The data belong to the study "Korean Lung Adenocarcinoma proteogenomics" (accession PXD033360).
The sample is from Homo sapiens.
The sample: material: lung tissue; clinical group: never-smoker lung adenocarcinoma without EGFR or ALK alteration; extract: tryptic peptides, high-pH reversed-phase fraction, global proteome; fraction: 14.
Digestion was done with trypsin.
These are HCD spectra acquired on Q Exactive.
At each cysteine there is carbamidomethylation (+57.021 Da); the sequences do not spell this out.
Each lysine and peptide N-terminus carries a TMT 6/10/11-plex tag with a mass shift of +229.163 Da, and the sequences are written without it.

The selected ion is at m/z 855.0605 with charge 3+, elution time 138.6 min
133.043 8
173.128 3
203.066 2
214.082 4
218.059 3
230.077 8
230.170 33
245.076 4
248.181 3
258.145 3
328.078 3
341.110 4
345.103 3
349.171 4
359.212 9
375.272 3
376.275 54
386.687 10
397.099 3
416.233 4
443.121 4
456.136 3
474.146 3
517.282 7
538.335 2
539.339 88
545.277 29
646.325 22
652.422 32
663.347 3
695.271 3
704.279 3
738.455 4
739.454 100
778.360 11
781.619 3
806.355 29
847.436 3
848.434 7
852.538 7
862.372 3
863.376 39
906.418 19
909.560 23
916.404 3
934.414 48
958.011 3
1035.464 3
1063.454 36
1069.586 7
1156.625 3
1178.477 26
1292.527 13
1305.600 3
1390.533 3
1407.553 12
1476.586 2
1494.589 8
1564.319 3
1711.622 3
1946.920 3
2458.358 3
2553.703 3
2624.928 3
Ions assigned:
376.28: y1 +K
539.34: y2 +Y
652.42: y3 +L
739.45: y4 +S
852.54: y5 +I
909.56: y6 +G
1069.59: y7 +C
1156.63: y8 +S
359.21: b1 +E
416.23: b2 +G
545.28: b3 +E
646.33: b4 +T
806.36: b5 +C
863.38: b6 +G
934.41: b7 +A
1063.45: b8 +E
1178.48: b9 +D
1292.53: b10 +N
1407.55: b11 +D
1494.59: b12 +S
1711.62: b14 +CG
916.40: b7-H2O
1390.53: b11-NH3
1476.59: b12-H2O
517.28: a3
778.36: a5
906.42: a7
1035.46: a8
203.07: internal DS
218.06: internal CG
230.08: internal DN
245.08: internal ED
258.15: internal GIS
345.10: internal DND
474.15: internal EDND
133.04: C(cam) immonium
230.17: whole tag
Rank 1: EGETCGAEDNDSCGISLYK
Assignment confidence: 0.99
Other contenders: none in contention
Modified residues: only the fixed ones
Chemical formula: C99[13C]8H169N25[15N]2O41S2
Calculated mass: 2562.1620 Da
Cleavages seen: 18 of 18
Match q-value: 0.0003
Protein: Fibulin-2 (FBLN2, P98095)
Protein positions: 498-516
Organism: Homo sapiens
Order not fixed by the main ion series: none